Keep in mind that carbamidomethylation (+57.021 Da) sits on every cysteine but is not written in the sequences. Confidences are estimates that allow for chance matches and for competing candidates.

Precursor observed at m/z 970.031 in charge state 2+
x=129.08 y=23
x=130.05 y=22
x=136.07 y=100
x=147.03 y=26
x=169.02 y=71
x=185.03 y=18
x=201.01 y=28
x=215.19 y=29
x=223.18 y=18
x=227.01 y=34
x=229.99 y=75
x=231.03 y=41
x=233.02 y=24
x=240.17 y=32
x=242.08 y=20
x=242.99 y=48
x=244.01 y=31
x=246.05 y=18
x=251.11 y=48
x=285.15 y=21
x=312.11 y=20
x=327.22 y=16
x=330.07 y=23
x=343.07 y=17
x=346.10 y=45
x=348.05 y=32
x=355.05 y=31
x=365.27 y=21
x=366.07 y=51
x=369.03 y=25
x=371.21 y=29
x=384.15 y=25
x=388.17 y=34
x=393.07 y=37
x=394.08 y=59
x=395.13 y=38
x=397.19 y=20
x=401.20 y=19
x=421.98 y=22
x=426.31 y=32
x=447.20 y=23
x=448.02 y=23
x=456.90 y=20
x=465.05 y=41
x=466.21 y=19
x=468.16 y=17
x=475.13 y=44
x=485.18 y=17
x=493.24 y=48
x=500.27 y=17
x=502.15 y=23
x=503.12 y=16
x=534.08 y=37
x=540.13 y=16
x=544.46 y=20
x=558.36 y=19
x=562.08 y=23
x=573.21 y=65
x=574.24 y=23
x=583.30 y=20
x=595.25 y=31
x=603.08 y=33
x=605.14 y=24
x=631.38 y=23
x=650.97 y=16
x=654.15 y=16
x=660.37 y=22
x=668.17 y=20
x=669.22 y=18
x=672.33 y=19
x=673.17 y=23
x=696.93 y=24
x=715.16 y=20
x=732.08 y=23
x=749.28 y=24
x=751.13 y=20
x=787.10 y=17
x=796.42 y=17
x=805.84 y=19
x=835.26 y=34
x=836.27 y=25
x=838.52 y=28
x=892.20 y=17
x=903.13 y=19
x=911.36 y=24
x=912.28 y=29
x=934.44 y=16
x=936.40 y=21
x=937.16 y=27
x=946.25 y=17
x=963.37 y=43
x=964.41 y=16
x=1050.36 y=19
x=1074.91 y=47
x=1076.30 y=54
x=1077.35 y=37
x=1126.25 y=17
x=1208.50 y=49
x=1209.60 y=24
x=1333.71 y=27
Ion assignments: 147.03 y1 +K; 388.17 y3 +QL; 502.15 y4 +N; 573.21 y5 +A; 672.33 y6 +V; 835.26 y7 +Y; 963.37 y8 +Q; 1076.30 y9 +L; 595.25 y10++ +L; 1333.71 y12 +SG; 251.11 b2 +YS; 493.24 b4 +IE; 129.08 y1-H2O; 242.08 y2-H2O; 371.21 y3-NH3; 485.18 y4-NH3; 233.02 b2-H2O; 346.10 b3-H2O; 475.13 b4-H2O; 574.24 y5 M+1; 964.41 y8 M+1; 1077.35 y9 M+1
Top candidate: YSIELSGLLQYVANQLK
Match probability: 0.99
Mods: none; Elemental formula: C89H143N21O27; Calculated mass: 1938.0462 Da; Backbone bonds with an ion: 12 of 16; Taxon: Drosophila melanogaster; Precursor neutral mass: 1938.047 Da

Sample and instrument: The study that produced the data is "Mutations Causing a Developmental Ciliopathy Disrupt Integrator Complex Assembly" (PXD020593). The study covers Drosophila melanogaster and Homo sapiens. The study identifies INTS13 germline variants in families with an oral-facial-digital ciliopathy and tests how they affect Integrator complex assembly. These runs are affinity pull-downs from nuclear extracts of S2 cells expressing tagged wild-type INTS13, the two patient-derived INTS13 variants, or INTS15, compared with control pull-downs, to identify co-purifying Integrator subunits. Sample details: strain: S2. Proteolytic enzyme: trypsin. The mass spectrometer used for acquisition was Orbitrap Fusion. Fragment m/z values are accurate only to about 0.5.